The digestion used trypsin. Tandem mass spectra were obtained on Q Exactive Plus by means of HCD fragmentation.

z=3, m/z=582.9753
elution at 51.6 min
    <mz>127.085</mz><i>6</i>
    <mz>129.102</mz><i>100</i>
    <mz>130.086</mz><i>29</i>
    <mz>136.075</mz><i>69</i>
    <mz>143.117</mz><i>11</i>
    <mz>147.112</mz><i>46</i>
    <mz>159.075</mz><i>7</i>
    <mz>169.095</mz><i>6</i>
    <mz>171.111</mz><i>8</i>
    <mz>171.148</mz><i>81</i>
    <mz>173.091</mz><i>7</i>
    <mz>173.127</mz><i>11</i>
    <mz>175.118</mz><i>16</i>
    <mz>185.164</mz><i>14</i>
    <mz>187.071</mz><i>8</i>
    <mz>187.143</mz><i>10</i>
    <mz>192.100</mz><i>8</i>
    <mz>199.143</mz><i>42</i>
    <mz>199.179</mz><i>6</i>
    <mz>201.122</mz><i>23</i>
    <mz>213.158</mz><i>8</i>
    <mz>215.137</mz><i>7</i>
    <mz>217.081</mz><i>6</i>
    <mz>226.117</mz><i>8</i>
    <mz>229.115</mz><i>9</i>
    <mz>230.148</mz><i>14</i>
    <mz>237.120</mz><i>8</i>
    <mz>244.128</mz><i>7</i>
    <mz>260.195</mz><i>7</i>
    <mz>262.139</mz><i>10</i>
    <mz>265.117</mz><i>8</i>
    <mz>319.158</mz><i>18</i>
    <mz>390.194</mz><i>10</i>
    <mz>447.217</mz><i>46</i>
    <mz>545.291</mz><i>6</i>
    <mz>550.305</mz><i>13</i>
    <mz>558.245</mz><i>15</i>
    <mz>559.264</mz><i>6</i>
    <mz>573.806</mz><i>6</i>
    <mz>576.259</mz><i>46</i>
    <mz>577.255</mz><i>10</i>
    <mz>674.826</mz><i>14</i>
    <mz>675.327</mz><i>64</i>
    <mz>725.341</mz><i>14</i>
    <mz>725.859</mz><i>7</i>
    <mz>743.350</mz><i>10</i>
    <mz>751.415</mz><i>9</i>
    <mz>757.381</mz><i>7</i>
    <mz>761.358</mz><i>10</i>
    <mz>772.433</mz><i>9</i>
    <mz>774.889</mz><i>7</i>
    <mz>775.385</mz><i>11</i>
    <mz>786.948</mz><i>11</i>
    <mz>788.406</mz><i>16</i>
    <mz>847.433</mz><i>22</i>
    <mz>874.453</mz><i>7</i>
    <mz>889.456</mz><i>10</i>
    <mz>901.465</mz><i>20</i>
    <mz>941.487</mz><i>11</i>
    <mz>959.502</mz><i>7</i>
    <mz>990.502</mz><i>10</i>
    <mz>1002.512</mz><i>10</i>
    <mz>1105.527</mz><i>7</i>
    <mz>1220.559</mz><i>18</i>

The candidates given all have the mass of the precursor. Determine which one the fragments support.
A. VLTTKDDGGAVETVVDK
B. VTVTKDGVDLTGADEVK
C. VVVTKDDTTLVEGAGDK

The answer is C. Matched ions (b and y): 3 for A, 2 for B and 16 for C.

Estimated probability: 0.99
Marked peaks: 129.102 y1-H2O, 130.086 y1-NH3, 147.112 y1, 159.075 internal-EG-CO, 171.148 a2, 173.127 internal-VT-CO, 185.164 internal-LV-CO, 187.071 internal-EG, 187.143 internal-TL-CO, 199.143 b2, 201.122 internal-VT, 213.158 internal-LV, 215.137 internal-TL, 217.081 internal-DT, 229.115 internal-VE, 230.148 internal-TK, 244.128 y2-H2O, 262.139 y2, 319.158 y3, 390.194 y4, 447.217 y5, 558.245 y6-H2O, 576.259 y6, 674.826 y13^2, 675.327 y7, 774.889 y15^2, 775.385 y15^2 iso1, 788.406 y8, 889.456 y9, 941.487 b9-H2O, 959.502 b9, 990.502 y10, 1105.527 y11, 1220.559 y12